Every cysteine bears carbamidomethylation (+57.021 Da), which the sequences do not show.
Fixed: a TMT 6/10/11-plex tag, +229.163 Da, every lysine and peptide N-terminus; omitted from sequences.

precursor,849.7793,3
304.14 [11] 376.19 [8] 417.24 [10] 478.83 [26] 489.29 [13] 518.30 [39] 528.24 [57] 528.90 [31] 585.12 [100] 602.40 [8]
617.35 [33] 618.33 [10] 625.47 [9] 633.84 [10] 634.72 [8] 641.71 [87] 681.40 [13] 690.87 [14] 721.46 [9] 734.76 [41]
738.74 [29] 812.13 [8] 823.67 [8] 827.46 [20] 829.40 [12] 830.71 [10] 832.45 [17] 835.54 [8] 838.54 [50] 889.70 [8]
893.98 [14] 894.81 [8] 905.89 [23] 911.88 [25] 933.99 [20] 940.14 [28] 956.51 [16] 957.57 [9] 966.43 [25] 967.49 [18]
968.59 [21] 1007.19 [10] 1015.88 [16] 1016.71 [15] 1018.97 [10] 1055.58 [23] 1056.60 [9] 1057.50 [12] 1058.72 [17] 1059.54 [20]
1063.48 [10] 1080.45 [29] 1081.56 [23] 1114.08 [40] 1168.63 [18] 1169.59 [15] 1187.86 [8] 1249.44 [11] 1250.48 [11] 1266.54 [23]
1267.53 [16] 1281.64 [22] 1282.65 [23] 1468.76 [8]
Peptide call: CNIPLEVIIWNNNGYTIER, probability 0.99
Mods: only the fixed ones; Chemical formula: C111[13C]4H180N29[15N]O33S; Mass error: +0.2 ppm; Share of listed intensity explained: 54%; Backbone bonds with an ion: 12 of 18; Source protein: Transaminated amino acid decarboxylase (ARO10, Q06408); Protein positions: 528-546; Taxon: Saccharomyces cerevisiae; Order taken from the database: C1-I3, P4-L5, N12-G14, E18-R19
Explained peaks: {"304.14": "y(2)", "417.24": "y(3)", "518.30": "y(4)", "528.24": "b(7)^2", "585.12": "b(8)^2", "617.35": "b(3)", "618.33": "b(3) M+1", "633.84": "y(10)^2", "641.71": "b(9)^2", "681.40": "y(5)", "734.76": "b(10)^2", "827.46": "b(5)", "933.99": "b(14)^2", "956.51": "b(6)", "957.57": "b(6) M+1", "966.43": "y(8)", "967.49": "y(8) M+1", "1055.58": "b(7)", "1056.60": "b(7) M+1", "1063.48": "y(9)-NH3", "1080.45": "y(9)", "1081.56": "y(9) M+1", "1168.63": "b(8)", "1169.59": "b(8) M+1", "1266.54": "y(10)", "1267.53": "y(10) M+1", "1281.64": "b(9)"}

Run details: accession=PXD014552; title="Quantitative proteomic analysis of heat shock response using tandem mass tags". Source species: Saccharomyces cerevisiae. Experimental condition: run type: fraction series; method: TMT 2-plex, multinotch SPS-MS3, Orbitrap Fusion; fraction: super-fraction 9. MS2 resolution: low (0.5 m/z tolerance).